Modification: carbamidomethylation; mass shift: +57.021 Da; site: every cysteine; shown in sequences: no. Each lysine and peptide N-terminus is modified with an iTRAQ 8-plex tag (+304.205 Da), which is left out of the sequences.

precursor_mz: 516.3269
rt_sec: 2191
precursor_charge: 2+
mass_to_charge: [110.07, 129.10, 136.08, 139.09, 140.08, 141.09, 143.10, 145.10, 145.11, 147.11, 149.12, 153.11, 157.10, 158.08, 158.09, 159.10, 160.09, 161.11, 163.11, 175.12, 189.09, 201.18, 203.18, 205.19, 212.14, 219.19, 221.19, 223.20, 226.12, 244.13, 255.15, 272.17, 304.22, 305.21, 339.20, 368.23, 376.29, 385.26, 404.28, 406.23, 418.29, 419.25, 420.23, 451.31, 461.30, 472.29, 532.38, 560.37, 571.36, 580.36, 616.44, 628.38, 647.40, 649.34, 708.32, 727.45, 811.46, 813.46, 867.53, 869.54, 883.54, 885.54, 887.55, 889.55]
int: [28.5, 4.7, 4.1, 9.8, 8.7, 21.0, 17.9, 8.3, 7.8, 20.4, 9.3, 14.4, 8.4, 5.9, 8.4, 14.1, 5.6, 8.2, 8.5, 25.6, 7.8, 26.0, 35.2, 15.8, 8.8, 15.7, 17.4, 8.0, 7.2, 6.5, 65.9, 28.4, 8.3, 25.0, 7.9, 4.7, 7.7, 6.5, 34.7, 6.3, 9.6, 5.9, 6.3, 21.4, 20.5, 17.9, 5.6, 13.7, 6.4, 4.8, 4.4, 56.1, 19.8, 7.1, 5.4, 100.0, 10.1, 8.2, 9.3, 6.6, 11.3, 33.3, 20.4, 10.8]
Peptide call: VGVSLPR
Conf.: 99%
Mods: only the fixed ones; Precursor error: -4.8 ppm; Matched intensity: 34%; Backbone bonds with an ion: 6 of 6; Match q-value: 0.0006; Cleavage: one end was not made by the enzyme
Peak assignments: y1+ (175.12), y2+ (272.17), y3+ (385.26), y4+ (472.29), y5+ (571.36), y6+ (628.38), b1+ (404.28), b2+ (461.30), b3+ (560.37), b4+ (647.40), y1-NH3+ (158.09), y2-NH3+ (255.15), y3-NH3+ (368.23), a1+ (376.29), a3+ (532.38), internal GVS-H2O (226.12), internal GVS (244.13)

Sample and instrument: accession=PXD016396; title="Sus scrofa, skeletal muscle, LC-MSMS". Sample species: Sus scrofa domesticus. The sample: run type: fraction series; strain: Duroc x Landrace x Large White crossbred; material: longissimus dorsi skeletal muscle; multiplexed diets: control (1.31% lysine), lysine deficiency (0.83% lysine), lysine rescue, pooled reference; fraction: 8. The protease here was trypsin. Instrument: Orbitrap Fusion, HCD.